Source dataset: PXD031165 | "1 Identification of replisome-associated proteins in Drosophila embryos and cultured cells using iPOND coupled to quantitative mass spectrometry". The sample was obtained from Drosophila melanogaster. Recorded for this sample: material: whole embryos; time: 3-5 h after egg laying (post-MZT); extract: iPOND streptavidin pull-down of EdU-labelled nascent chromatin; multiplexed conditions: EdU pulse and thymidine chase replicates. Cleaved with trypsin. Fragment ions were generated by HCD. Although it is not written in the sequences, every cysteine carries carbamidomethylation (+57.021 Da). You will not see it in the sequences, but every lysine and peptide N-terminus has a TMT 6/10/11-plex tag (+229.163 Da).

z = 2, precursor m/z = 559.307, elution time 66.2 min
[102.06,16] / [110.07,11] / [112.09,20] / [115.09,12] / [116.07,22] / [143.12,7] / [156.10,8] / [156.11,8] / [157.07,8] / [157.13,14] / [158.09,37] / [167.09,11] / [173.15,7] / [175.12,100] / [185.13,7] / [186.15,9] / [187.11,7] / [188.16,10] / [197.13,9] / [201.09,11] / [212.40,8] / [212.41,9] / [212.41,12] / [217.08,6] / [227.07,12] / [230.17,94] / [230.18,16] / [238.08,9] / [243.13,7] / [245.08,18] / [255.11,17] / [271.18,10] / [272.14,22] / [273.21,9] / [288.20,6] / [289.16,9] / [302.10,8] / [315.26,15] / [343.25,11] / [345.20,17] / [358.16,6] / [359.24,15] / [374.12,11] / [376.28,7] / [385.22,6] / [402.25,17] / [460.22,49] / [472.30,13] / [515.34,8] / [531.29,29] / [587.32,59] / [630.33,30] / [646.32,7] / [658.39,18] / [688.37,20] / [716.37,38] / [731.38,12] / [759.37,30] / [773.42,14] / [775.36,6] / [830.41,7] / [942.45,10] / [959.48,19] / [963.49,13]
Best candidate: DDVAEALR
Certainty: 99%
Formula: C44[13C]4H81N12[15N]O17; Calculated monoisotopic mass: 1116.5978 Da; Bonds covered: 6 of 7; Protein match: DNA replication licensing factor Mcm7 (Mcm7, Q9XYU0); Protein's organism: Drosophila melanogaster; Measured neutral mass: 1116.599 Da; Order not fixed by the main ion series: V3-A4
Peak annotations: 175.12 [y_1], 230.17 [whole tag], 460.22 [b_2], 158.09 [y_1-NH3], 630.33 [b_4], 759.37 [b_5], 112.09 [Imm-R-NH3], 658.39 [y_6], 345.20 [b_1], 102.06 [Imm-E], 359.24 [y_3], 773.42 [y_7], 731.38 [a_5], 271.18 [y_2-NH3], 830.41 [b_6], 288.20 [y_2]